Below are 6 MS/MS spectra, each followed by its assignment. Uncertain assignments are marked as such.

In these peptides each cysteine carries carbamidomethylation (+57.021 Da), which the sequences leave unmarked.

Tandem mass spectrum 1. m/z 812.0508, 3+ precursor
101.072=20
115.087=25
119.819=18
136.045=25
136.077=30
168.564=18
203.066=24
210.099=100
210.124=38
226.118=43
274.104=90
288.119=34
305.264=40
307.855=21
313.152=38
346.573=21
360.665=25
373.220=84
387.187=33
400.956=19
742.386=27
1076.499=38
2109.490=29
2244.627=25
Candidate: SDALIATSSEAPQSPAEQYDPTR (confidence 0.60)
Peak labels:
101.072=20 [immonium Q]
115.087=25 [n/a]
119.819=18 [n/a]
136.045=25 [n/a]
136.077=30 [immonium Y]
168.564=18 [n/a]
203.066=24 [b2]
210.099=100 [n/a]
210.124=38 [n/a]
226.118=43 [n/a]
274.104=90 [b3]
288.119=34 [int(SEA)]
305.264=40 [n/a]
307.855=21 [n/a]
313.152=38 [int(PQS)]
346.573=21 [n/a]
360.665=25 [n/a]
373.220=84 [y3]
387.187=33 [b4]
400.956=19 [n/a]
742.386=27 [n/a]
1076.499=38 [y9]
2109.490=29 [n/a]
2244.627=25 [n/a]

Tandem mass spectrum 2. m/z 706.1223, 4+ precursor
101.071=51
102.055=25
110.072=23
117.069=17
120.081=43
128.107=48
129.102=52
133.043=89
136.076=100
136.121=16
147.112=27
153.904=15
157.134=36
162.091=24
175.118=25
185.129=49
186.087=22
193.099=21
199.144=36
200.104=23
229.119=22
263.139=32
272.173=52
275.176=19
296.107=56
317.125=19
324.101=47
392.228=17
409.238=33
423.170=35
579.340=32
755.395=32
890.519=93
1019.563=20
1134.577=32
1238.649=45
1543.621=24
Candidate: LAAQLGSNLQGVCYVLDEPTIGLHPR (confidence 0.90)
Intensity explained: 55%
Source protein: UvrABC system protein A (uvrA2, Q0K0W6)
Peak labels:
101.071=51 [immonium Q]
102.055=25 [immonium E]
110.072=23 [immonium H]
117.069=17 [n/a]
120.081=43 [n/a]
128.107=48 [n/a]
129.102=52 [n/a]
133.043=89 [immonium C(cam)]
136.076=100 [immonium Y]
136.121=16 [n/a]
147.112=27 [n/a]
153.904=15 [n/a]
157.134=36 [a2]
162.091=24 [n/a]
175.118=25 [y1]
185.129=49 [b2]
186.087=22 [n/a]
193.099=21 [n/a]
199.144=36 [n/a]
200.104=23 [n/a]
229.119=22 [n/a]
263.139=32 [n/a]
272.173=52 [y2]
275.176=19 [n/a]
296.107=56 [n/a]
317.125=19 [int(GVC)]
324.101=47 [n/a]
392.228=17 [n/a]
409.238=33 [y3]
423.170=35 [int(VCY)]
579.340=32 [y5]
755.395=32 [b8]
890.519=93 [y8]
1019.563=20 [y9]
1134.577=32 [y10]
1238.649=45 [n/a]
1543.621=24 [n/a]

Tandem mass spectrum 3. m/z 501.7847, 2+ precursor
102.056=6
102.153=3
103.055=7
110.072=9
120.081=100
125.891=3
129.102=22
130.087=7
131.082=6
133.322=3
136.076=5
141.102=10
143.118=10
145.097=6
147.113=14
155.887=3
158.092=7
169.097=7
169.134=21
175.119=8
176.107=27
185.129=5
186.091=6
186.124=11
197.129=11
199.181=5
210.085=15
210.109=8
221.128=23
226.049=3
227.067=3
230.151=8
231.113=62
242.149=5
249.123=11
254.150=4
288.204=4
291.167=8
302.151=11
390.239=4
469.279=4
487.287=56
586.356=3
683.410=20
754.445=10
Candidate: FTAPVPVGSK (confidence 0.99)
Intensity explained: 70%
Source protein: Acyl dehydratase (H16_A1070, Q0KCR0)
Peak labels:
102.056=6 [n/a]
102.153=3 [n/a]
103.055=7 [n/a]
110.072=9 [n/a]
120.081=100 [immonium F]
125.891=3 [n/a]
129.102=22 [y1-H2O]
130.087=7 [y1-NH3]
131.082=6 [n/a]
133.322=3 [n/a]
136.076=5 [n/a]
141.102=10 [int(AP-CO)]
143.118=10 [n/a]
145.097=6 [n/a]
147.113=14 [y1]
155.887=3 [n/a]
158.092=7 [n/a]
169.097=7 [int(AP)]
169.134=21 [int(PV-CO)]
175.119=8 [n/a]
176.107=27 [n/a]
185.129=5 [n/a]
186.091=6 [n/a]
186.124=11 [n/a]
197.129=11 [int(PV)]
199.181=5 [n/a]
210.085=15 [n/a]
210.109=8 [n/a]
221.128=23 [a2]
226.049=3 [n/a]
227.067=3 [n/a]
230.151=8 [n/a]
231.113=62 [b2-H2O]
242.149=5 [n/a]
249.123=11 [b2]
254.150=4 [int(PVG)]
288.204=4 [n/a]
291.167=8 [y3]
302.151=11 [b3-H2O]
390.239=4 [y4]
469.279=4 [y5-H2O]
487.287=56 [y5]
586.356=3 [y6]
683.410=20 [y7]
754.445=10 [y8]

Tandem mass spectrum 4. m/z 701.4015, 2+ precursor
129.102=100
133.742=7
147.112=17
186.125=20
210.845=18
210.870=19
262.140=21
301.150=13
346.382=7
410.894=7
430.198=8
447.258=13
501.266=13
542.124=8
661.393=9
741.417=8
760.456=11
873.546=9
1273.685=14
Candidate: KGDEVIVLTGKDK (confidence 0.99)
Intensity explained: 75%
Source protein: Large ribosomal subunit protein uL24 (rplX, Q0K630)
Peak labels:
129.102=100 [y1-H2O]
133.742=7 [n/a]
147.112=17 [y1]
186.125=20 [b2]
210.845=18 [n/a]
210.870=19 [n/a]
262.140=21 [y2]
301.150=13 [b3]
346.382=7 [n/a]
410.894=7 [n/a]
430.198=8 [b4]
447.258=13 [y4]
501.266=13 [n/a]
542.124=8 [n/a]
661.393=9 [y6]
741.417=8 [b7]
760.456=11 [y7]
873.546=9 [y8]
1273.685=14 [y12]

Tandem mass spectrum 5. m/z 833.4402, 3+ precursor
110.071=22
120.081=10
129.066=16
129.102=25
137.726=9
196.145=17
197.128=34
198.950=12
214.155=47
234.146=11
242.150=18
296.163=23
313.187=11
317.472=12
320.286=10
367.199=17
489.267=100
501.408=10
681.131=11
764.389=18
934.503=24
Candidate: QLAALTGHPVTNTLM(ox)GLGAFPGTSK (confidence 0.90)
Intensity explained: 82%
Peak labels:
110.071=22 [immonium H]
120.081=10 [immonium F]
129.066=16 [int(GA)]
129.102=25 [y1-H2O]
137.726=9 [n/a]
196.145=17 [n/a]
197.128=34 [int(PV)]
198.950=12 [n/a]
214.155=47 [a2]
234.146=11 [y2]
242.150=18 [b2]
296.163=23 [b3-NH3]
313.187=11 [b3]
317.472=12 [n/a]
320.286=10 [n/a]
367.199=17 [b4-NH3]
489.267=100 [y5]
501.408=10 [n/a]
681.131=11 [n/a]
764.389=18 [y8]
934.503=24 [y10]

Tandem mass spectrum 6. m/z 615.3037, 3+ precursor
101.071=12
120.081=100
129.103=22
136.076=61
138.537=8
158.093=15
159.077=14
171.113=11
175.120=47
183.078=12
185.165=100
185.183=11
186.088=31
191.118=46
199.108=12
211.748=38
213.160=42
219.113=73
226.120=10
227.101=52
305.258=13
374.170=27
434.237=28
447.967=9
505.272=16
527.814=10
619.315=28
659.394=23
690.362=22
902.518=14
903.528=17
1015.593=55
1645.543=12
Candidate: FALPEFYTGQANASTAR (confidence 0.90)
Intensity explained: 59%
Source protein: Conserved hypothetical membrane associated protein (H16_B0191, Q0K4T2)
Peak labels:
101.071=12 [immonium Q]
120.081=100 [immonium F]
129.103=22 [n/a]
136.076=61 [immonium Y]
138.537=8 [n/a]
158.093=15 [y1-NH3]
159.077=14 [int(TG)]
171.113=11 [n/a]
175.120=47 [y1]
183.078=12 [n/a]
185.165=100 [n/a]
185.183=11 [n/a]
186.088=31 [int(GQ)]
191.118=46 [a2]
199.108=12 [int(PE-CO)]
211.748=38 [n/a]
213.160=42 [n/a]
219.113=73 [b2]
226.120=10 [n/a]
227.101=52 [int(PE)]
305.258=13 [n/a]
374.170=27 [int(PEF)]
434.237=28 [y4]
447.967=9 [n/a]
505.272=16 [y5]
527.814=10 [n/a]
619.315=28 [y6]
659.394=23 [n/a]
690.362=22 [y7]
902.518=14 [n/a]
903.528=17 [n/a]
1015.593=55 [n/a]
1645.543=12 [n/a]

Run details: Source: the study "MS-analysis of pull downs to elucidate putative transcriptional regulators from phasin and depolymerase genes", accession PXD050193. Species of origin: Cupriavidus necator H16. Enzyme used for proteolysis: trypsin. Measured on Q Exactive HF. Fragment peaks have been charge-reduced to 1+ wherever their charge could be determined.